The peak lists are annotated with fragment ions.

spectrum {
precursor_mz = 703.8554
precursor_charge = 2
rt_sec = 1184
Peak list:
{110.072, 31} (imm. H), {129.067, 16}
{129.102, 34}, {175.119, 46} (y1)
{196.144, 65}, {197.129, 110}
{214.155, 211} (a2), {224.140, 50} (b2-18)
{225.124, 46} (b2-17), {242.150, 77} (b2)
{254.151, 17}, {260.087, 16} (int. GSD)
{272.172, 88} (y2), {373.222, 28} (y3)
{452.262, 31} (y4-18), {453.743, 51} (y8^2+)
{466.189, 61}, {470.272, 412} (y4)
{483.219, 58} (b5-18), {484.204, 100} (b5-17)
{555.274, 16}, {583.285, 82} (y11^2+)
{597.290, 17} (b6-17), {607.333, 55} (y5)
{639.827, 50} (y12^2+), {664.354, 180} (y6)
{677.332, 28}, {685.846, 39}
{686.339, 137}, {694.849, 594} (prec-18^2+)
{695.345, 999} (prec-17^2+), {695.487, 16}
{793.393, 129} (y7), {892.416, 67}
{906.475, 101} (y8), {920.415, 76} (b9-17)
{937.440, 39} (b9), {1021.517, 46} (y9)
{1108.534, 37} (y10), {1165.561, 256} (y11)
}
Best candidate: QLGSDLEGHPTPR
Certainty: confident
Also possible: none
Formula: C59H95N19O21; Calculated monoisotopic mass: 1405.6950 Da; Intensity explained: 87%; Bonds covered: 12 of 12; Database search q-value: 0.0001; Protein's organism: Psylliodes chrysocephalus; Residues whose order the peaks leave open: none

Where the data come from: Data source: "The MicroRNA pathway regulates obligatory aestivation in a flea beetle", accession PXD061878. The biological material was derived from Psylliodes chrysocephalus. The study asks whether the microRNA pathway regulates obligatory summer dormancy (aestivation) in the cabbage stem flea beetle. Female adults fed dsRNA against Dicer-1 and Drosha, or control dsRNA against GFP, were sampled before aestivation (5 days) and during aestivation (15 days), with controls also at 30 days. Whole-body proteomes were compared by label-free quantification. Digestion protease: trypsin. Measured on Q Exactive (HCD).